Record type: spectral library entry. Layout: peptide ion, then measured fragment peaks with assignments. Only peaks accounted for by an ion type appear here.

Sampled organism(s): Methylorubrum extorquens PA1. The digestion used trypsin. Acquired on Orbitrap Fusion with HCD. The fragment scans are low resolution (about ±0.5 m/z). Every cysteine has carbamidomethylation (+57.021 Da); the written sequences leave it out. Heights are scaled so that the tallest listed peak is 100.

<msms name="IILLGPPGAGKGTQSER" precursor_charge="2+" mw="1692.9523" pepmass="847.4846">
<x>593.02 621.47 734.70 1241.78 677.80 340.28 227.09 838.58 1087.74 1184.70 199.13 933.84 453.52 1354.97 544.42 175.23</x>
<height>100.00 83.08 55.10 47.45 36.44 30.50 22.76 20.36 16.60 16.34 15.70 13.91 10.84 9.89 8.00 7.57</height>
<ann>"y12^2" "y13^2" "y15^2" "y13" "y14^2 or y6" "b3" "b2" "precursor-18^2" "y11" "y12" "a2" "y9" "b4" "y14" "y11^2" "y1"</ann>
</msms>
Posterior probability: 0.99

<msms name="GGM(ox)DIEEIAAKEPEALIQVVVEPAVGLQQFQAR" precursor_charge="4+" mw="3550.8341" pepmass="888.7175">
<x>608.07 836.05 777.57 649.52 521.42 524.15 947.75 779.68 956.85 1055.99 778.55 374.23 672.46 175.06 760.43 246.05 1214.70 522.50 490.36 462.45 721.88 474.47</x>
<height>100.00 32.01 31.10 30.59 27.76 25.88 25.78 25.39 25.37 22.12 18.80 18.37 18.30 16.15 10.71 9.19 9.07 8.84 7.57 7.14 7.12 6.96</height>
<ann>"y11^2" "b16^2" "y6" "y5" "y4" "y9^2" "y8 or b18-18^2" "b15^2" "b18^2" "b20^2" "y6 iso1" "y3" "y12^2" "y1" "y6-17" "y2 or b5^2" "y11" "y4 iso1" "b5" "a5" "y13^2" "y8^2"</ann>
</msms>
Posterior probability: 0.99